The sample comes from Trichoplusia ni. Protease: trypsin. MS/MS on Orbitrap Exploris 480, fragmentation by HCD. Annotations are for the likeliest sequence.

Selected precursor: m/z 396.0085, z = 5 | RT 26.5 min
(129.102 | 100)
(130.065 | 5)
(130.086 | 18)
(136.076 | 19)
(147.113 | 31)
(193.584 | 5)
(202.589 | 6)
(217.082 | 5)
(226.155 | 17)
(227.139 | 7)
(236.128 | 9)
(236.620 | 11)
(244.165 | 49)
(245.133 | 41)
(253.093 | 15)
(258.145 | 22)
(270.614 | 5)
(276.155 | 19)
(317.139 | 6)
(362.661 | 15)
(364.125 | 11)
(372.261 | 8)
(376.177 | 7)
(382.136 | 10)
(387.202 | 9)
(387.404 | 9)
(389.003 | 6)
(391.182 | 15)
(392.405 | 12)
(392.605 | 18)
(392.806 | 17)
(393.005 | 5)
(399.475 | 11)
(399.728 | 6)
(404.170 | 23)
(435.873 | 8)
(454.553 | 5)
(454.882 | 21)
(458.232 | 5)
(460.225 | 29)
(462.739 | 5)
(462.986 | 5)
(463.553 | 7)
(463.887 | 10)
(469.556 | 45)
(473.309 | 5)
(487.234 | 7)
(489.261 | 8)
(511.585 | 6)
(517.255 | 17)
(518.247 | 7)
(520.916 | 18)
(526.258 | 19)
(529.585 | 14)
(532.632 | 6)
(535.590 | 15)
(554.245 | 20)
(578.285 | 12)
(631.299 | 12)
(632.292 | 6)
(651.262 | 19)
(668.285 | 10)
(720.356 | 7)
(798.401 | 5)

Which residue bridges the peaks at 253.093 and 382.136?
The spacing comes out at 129.043. That corresponds to glutamate (E), residue mass 129.043.

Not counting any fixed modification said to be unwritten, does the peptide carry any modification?
The answer is no.

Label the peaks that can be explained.
y1 (147.113), y2 (244.165), y3 (372.261), y4 (473.309), b2 (253.093), b3 (382.136), b5^2 (362.661), b10^3 (435.873), b11^3 (469.556), b13^3 (535.590), b14^3 (578.285), y1-H2O (129.102), y1-NH3 (130.086), y2-H2O (226.155), y2-NH3 (227.139), b3-H2O (364.125), parent-H2O^5 (392.405), parent-NH3^5 (392.605), parent-NH3^5+i (392.806), parent-NH3^5+2i (393.005)

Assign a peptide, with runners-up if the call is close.
HDEWRPAERQTPTKPK
Reliability: very high

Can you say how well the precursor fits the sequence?
A theoretical m/z of 396.0078 puts the error at +1.9 ppm.